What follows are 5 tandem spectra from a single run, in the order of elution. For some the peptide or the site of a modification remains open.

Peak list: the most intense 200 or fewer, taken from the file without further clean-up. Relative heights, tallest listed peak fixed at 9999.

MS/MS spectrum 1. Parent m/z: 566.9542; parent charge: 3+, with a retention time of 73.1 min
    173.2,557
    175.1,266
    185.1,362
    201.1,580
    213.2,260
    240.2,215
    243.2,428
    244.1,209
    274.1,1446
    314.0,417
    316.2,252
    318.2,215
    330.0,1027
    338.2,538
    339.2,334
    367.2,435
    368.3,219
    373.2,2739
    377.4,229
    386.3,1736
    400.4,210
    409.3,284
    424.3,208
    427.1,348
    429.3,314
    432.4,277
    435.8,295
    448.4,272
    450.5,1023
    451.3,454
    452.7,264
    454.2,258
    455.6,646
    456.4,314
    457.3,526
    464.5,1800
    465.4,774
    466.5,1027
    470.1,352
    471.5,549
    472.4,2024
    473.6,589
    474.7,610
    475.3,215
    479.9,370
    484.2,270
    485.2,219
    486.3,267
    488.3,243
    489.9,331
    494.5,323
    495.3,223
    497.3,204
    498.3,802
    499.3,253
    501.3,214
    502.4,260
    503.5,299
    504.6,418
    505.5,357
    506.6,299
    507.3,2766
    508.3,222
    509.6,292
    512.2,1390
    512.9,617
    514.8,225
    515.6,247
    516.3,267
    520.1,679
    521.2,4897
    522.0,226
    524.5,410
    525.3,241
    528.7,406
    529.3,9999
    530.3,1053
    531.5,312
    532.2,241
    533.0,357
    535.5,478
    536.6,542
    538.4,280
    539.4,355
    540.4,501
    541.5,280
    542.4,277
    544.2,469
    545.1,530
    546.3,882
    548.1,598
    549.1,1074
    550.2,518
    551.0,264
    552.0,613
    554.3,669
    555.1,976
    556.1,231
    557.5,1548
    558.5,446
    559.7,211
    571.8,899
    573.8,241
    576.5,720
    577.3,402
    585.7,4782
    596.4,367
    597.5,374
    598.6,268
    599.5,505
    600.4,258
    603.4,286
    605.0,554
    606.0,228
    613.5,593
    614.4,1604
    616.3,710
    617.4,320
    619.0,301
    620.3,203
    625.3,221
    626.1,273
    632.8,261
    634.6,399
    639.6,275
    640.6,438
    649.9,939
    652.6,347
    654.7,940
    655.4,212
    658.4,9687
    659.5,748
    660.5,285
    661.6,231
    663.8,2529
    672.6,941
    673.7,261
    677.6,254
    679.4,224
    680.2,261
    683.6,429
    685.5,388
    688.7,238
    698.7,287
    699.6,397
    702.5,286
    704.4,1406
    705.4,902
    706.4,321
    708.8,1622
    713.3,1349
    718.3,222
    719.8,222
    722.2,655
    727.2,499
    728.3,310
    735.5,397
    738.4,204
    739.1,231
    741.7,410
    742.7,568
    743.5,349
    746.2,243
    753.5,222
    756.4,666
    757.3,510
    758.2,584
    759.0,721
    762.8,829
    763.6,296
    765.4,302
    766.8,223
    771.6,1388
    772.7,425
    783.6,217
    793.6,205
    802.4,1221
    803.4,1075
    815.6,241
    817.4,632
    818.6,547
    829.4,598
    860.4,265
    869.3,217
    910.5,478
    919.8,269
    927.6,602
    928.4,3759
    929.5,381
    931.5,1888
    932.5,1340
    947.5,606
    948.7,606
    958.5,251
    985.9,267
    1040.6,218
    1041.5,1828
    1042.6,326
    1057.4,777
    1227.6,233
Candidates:
1) GQFHEN[Deamidated]DVIEGVVVR (95%)
Theoretical neutral mass: 1697.8373 Da
Cleavages seen: 8 of 14
Protein match: Small ribosomal subunit protein bS1 (rpsA, Q99U14)
Protein positions: 274-288
Order not fixed by the main ion series: G1-D7
Fragment annotation:
- 175.1: y1
- 274.1: y2
- 330.0: y6++
- 373.2: y3
- 386.3: y7++
- 472.4: y4
- 521.2: b9++
- 529.3: y5
- 530.3: y5 isotope
- 585.7: b10++
- 614.4: b11++
- 654.7: b12-H2O++
- 658.4: y6
- 659.5: y6 isotope
- 663.8: b12++
- 704.4: b13-H2O++
- 713.3: b13++
- 762.8: b14++
- 771.6: y7
- 772.7: y7 isotope
- 829.4: b7
- 928.4: b8
- 929.5: b8 isotope
- 1041.5: b9
- 1042.6: b9 isotope
- 1227.6: b11

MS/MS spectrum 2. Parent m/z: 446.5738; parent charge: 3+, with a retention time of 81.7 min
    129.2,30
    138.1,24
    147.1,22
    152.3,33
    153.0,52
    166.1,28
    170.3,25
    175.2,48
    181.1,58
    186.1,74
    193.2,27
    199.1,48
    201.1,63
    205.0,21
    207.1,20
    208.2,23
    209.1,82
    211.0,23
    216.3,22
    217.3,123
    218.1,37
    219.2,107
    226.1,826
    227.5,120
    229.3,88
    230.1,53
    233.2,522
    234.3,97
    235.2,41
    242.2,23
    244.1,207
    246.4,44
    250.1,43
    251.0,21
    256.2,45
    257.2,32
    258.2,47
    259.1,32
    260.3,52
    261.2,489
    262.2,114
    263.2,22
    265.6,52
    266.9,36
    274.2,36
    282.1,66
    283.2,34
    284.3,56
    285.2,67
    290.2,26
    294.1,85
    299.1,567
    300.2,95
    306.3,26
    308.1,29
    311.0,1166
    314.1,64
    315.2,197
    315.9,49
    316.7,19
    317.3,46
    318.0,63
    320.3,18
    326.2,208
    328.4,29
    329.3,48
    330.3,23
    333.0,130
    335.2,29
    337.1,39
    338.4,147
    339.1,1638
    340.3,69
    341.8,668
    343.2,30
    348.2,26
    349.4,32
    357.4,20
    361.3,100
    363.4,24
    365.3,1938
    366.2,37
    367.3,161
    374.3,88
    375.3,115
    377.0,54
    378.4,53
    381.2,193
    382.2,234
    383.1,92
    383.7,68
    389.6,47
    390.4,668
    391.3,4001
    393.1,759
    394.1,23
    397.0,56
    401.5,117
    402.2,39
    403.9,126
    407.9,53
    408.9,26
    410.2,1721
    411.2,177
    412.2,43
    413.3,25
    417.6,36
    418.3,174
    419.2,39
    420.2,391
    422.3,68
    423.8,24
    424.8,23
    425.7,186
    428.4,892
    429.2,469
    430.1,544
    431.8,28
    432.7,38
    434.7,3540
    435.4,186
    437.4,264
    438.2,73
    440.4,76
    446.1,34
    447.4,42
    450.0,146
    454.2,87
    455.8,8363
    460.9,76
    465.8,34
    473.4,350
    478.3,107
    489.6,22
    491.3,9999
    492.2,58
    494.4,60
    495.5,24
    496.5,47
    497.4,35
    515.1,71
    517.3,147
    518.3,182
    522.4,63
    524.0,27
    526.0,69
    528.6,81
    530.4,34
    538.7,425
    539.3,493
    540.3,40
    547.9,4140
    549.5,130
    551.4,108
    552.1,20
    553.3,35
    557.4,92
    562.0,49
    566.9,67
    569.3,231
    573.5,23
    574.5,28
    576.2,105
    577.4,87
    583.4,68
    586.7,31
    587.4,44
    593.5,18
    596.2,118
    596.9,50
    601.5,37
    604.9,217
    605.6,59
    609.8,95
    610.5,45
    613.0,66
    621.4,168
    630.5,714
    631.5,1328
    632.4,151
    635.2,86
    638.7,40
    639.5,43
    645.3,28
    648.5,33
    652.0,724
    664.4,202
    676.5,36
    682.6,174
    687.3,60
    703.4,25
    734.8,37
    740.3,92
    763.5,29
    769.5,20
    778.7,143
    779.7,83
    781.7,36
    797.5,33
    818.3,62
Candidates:
1) ENLAEVLDKH[Carbamidomethyl]L (60%)
2) ENLAEVLDK[Carbamidomethyl]HL (10%)
These differ only in where the modification sits.
Fragment annotation, taking the likeliest candidate:
- 226.1: b2-H2O
- 244.1: b2
- 326.2: y2
- 339.1: b3-H2O
- 341.8: y5++
- 382.2: y6-H2O++
- 391.3: y6++
- 410.2: b4-H2O
- 411.2: b4-H2O isotope
- 428.4: b4
- 455.8: y7++
- 491.3: y8++
- 547.9: y9++
- 569.3: y4
- 604.9: y10++
- 664.4: y5-H2O

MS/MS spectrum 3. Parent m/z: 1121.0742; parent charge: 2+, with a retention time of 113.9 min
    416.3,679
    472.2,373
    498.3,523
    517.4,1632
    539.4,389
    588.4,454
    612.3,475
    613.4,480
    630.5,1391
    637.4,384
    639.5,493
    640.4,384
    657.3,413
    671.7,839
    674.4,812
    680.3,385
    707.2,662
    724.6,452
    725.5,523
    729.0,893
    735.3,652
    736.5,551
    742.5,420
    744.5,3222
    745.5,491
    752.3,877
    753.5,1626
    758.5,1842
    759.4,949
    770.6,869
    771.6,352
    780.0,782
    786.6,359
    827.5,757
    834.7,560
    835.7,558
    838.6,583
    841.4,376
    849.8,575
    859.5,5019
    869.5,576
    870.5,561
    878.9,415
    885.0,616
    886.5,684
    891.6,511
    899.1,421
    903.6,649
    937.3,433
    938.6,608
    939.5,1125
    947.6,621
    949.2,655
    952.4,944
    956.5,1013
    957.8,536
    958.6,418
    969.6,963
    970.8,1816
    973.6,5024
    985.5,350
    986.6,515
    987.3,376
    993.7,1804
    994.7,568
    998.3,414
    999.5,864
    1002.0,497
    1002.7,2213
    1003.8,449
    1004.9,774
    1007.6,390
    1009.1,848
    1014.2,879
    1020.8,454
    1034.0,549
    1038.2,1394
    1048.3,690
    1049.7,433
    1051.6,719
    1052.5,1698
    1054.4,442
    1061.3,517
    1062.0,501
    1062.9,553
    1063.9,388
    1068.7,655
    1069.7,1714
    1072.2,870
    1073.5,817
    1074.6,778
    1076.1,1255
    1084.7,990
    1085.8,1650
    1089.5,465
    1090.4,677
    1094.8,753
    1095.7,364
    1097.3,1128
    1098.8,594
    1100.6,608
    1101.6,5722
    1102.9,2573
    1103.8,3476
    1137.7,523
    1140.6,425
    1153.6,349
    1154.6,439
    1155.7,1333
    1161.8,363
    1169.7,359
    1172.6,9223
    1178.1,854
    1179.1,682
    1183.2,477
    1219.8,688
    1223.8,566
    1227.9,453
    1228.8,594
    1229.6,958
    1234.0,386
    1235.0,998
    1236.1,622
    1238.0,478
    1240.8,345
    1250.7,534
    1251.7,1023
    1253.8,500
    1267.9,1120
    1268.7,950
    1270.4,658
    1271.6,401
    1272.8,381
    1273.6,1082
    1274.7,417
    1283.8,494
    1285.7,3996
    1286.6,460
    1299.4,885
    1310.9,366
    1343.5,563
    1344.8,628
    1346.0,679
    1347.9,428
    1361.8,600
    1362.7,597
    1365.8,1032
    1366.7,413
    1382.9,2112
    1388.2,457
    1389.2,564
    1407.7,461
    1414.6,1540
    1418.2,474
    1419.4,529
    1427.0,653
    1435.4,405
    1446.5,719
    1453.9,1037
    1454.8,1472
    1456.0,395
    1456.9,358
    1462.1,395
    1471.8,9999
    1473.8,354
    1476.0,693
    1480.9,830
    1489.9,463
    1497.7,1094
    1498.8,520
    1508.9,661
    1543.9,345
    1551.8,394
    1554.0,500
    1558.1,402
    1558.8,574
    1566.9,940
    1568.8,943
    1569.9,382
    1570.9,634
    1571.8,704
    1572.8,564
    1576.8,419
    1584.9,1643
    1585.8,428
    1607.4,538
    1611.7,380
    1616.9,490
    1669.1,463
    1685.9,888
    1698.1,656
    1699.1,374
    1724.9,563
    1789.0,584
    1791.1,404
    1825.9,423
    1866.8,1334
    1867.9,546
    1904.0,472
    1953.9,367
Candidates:
1) VDLNNTIGEIAQNN[Deamidated]NLTQLR (95%)
Theoretical neutral mass: 2240.1397 Da
Cleavages seen: 14 of 19
Protein match: 2,3-bisphosphoglycerate-independent phosphoglycerate mutase (gpmI, P64269)
Protein positions: 305-324
Order not fixed by the main ion series: V1-D2, L3-N5, Q18-R20
Fragment annotation:
- 416.3: y3
- 517.4: y4
- 539.4: b5-NH3
- 613.4: y5-NH3
- 630.5: y5
- 657.3: b6
- 742.5: a7
- 744.5: y6
- 745.5: y6 isotope
- 753.5: b7-NH3
- 770.6: b7
- 771.6: b7 isotope
- 827.5: b8
- 859.5: y7
- 939.5: b9-NH3
- 956.5: b9
- 973.6: y8
- 1014.2: y18++
- 1051.6: b10-H2O
- 1069.7: b10
- 1101.6: y9
- 1140.6: b11
- 1155.7: y10-NH3
- 1172.6: y10
- 1250.7: b12-H2O
- 1251.7: b12-NH3
- 1268.7: b12
- 1285.7: y11
- 1286.6: y11 isotope
- 1365.8: b13-NH3
- 1366.7: b13-NH3 isotope
- 1382.9: b13
- 1454.8: y13-NH3
- 1456.0: y13-NH3 isotope
- 1471.8: y13
- 1497.7: b14
- 1498.8: b14 isotope
- 1566.9: y14-H2O
- 1584.9: y14
- 1585.8: y14 isotope
- 1685.9: y15
- 1724.9: b16
- 1825.9: b17

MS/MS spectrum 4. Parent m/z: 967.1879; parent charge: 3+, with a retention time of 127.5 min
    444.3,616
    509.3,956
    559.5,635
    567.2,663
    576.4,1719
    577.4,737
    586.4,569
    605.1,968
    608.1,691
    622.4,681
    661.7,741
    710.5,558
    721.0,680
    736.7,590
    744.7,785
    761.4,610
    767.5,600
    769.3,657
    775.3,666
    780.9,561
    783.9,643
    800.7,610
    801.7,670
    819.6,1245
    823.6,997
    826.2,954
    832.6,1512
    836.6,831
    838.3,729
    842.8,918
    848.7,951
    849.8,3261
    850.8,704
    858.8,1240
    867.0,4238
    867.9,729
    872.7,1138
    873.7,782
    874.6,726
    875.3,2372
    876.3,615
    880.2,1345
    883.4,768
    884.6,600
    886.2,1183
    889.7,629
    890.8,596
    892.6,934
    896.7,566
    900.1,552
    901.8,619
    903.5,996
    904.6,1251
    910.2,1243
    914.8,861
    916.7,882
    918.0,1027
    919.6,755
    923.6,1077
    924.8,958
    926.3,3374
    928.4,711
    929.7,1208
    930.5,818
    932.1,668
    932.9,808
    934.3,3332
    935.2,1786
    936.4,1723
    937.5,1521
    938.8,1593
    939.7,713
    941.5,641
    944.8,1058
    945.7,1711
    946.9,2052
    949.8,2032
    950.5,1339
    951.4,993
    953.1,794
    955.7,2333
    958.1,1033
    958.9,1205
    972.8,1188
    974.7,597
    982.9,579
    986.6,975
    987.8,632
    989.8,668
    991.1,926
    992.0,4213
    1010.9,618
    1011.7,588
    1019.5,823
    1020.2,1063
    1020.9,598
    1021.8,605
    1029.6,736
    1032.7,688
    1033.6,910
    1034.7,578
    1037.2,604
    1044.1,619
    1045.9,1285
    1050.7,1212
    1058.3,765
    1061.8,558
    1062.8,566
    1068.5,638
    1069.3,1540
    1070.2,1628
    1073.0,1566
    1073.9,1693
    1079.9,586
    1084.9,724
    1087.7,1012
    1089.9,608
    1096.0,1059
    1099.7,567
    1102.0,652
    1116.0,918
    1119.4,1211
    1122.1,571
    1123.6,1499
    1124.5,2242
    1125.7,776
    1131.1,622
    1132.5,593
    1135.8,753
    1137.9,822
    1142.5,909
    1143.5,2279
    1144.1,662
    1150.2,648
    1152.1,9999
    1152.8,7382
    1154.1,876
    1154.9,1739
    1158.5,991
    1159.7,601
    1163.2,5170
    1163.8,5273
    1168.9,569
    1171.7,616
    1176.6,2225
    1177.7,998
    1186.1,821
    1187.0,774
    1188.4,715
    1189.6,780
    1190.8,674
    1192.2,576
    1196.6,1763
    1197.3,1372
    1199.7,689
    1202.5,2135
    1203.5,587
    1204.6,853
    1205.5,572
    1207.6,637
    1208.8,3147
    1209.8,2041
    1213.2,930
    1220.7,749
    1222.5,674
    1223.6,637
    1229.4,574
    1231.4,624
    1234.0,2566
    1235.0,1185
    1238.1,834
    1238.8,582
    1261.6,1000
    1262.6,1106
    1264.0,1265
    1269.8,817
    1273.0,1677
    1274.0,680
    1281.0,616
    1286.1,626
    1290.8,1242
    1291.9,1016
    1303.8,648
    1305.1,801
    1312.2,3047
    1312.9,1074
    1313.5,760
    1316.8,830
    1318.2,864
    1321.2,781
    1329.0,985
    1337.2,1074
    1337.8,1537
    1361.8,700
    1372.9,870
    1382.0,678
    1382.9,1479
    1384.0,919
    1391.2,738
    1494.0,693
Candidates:
1) IIEQIGTYN[Deamidated]PTSANAPEIKVDEALALK (40%)
2) IIEQIGTYNPTSAN[Deamidated]APEIKVDEALALK (30%)
These differ only in where the modification sits.
Fragment annotation, taking the likeliest candidate:
- 444.3: y4
- 836.6: b16++
- 934.3: y18++
- 986.6: y9
- 987.8: y9 isotope
- 992.0: y19++
- 1033.6: b9
- 1034.7: b9 isotope
- 1073.0: y20++
- 1099.7: y10
- 1123.6: y21++
- 1152.1: y22++
- 1208.8: y23++
- 1273.0: y24++
- 1312.2: b25-H2O++ or b25-NH3++
- 1337.2: y25++

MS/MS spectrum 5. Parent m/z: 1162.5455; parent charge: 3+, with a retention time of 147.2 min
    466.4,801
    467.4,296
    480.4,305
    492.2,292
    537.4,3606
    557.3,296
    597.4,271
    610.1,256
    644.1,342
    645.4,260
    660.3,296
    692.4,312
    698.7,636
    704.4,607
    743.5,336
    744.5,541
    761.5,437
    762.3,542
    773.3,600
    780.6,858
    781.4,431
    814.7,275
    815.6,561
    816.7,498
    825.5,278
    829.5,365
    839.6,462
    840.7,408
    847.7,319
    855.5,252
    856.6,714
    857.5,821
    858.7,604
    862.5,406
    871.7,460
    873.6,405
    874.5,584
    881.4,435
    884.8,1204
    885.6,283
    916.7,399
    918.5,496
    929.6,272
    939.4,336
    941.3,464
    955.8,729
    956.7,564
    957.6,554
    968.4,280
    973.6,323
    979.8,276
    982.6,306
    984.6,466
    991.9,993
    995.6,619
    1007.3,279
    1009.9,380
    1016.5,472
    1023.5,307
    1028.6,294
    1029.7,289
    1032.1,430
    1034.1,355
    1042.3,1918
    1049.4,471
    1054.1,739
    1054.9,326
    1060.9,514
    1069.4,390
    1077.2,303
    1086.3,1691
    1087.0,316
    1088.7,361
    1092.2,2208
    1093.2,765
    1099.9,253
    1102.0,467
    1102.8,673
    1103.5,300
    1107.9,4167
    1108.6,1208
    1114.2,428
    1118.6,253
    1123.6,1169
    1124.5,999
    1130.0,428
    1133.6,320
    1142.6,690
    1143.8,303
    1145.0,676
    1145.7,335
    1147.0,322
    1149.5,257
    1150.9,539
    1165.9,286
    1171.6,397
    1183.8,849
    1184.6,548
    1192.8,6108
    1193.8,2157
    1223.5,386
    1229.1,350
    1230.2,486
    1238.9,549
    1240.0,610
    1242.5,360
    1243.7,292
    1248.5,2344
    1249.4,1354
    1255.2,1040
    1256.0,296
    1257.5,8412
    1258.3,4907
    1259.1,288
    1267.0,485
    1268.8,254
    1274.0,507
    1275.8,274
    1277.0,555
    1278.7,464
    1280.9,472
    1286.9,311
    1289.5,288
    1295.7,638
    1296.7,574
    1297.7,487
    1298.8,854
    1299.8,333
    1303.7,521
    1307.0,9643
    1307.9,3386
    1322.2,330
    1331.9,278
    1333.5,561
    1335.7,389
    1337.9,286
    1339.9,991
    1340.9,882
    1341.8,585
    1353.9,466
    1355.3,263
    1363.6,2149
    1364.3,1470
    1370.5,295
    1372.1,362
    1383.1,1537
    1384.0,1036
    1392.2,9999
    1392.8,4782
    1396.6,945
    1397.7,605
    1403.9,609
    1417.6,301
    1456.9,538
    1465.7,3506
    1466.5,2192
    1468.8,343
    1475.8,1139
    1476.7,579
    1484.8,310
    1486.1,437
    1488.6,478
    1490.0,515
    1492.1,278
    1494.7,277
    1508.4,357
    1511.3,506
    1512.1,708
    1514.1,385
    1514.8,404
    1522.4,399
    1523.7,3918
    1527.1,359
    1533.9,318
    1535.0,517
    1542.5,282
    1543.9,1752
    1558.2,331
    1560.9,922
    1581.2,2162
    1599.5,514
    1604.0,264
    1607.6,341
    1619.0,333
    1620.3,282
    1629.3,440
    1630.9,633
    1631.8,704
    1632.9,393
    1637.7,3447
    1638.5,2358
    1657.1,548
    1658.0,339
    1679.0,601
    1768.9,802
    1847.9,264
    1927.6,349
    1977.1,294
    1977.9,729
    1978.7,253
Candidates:
1) VLNDDFGLVEGLMTTIHAYTGDQNTQDAPH[Carbamidomethyl]R (70%)
Fragment annotation:
- 466.4: y3
- 467.4: y3 isotope
- 537.4: y4
- 557.3: b5
- 704.4: b6
- 761.5: b7
- 780.6: y13++ or y6
- 857.5: b8-NH3
- 874.5: b8
- 881.4: y7
- 884.8: y15++
- 973.6: b9
- 991.9: y17++
- 1042.3: y18++
- 1092.2: y29+++
- 1107.9: y19++
- 1123.6: y9
- 1183.8: y21-H2O++
- 1192.8: y21++
- 1257.5: y22++
- 1307.0: y23++
- 1363.6: y24++
- 1396.6: y12
- 1397.7: y12 isotope
- 1465.7: y26++
- 1637.7: y29++

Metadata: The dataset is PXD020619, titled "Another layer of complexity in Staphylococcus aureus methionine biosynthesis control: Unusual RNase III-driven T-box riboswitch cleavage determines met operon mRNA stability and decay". Organism: Staphylococcus aureus subsp. aureus str. Newman. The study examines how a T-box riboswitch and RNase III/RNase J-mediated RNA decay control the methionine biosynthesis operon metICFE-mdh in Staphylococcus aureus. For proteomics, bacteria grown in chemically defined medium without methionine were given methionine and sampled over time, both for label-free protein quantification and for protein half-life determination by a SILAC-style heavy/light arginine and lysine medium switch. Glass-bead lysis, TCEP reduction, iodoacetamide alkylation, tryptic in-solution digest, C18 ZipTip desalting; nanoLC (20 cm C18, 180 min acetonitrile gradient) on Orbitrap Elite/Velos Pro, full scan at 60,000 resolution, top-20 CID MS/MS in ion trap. Sample conditions: strain: Newman; material: cells; medium: chemically defined medium without methionine; treatment: methionine addition after methionine deprivation; dose: 10 mM methionine; time: 240 min after methionine addition; method: Orbitrap Elite, label-free. Proteolytic enzyme: trypsin. Tandem mass spectra were obtained by CID. Expect fragment mass errors of up to 0.5 m/z.